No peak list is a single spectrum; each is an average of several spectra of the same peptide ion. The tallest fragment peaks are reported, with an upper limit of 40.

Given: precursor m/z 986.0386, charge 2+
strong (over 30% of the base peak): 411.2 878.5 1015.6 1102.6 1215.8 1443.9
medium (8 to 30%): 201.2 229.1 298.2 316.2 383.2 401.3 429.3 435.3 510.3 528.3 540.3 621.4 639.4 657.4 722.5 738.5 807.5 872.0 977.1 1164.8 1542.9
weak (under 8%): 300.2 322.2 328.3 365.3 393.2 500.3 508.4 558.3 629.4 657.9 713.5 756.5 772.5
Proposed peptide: EVSLVEVLSHASVWLFR
Probability correct: 0.99
Modifications: none; Chemical formula: C92H143N23O25; Theoretical neutral mass: 1970.0625 Da; Share of listed intensity explained: 93%
Peak assignments: 201.2 [a2], 229.1 [b2], 298.2 [b3-H2O], 316.2 [b3], 322.2 [y2], 401.3 [a4], 411.2 [b4-H2O], 429.3 [b4], 435.3 [y3], 500.3 [a5], 508.4 [y8(2+)], 510.3 [b5-H2O], 528.3 [b5], 621.4 [y4], 629.4 [a6], 639.4 [b6-H2O], 657.4 [b6], 657.9 [y11(2+)], 713.5 [y12-H2O(2+)], 722.5 [y12(2+)], 738.5 [b7-H2O], 756.5 [b7], 807.5 [y6], 872.0 [y15(2+)], 878.5 [y7], 977.1 [prec-H2O(2+)], 1015.6 [y8], 1102.6 [y9], 1164.8 [b11], 1215.8 [y10], 1443.9 [y12], 1542.9 [y13]

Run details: Organism: Rattus norvegicus. Precursors were fragmented using CID. Fragment masses are of low resolution, good to about 0.5 m/z.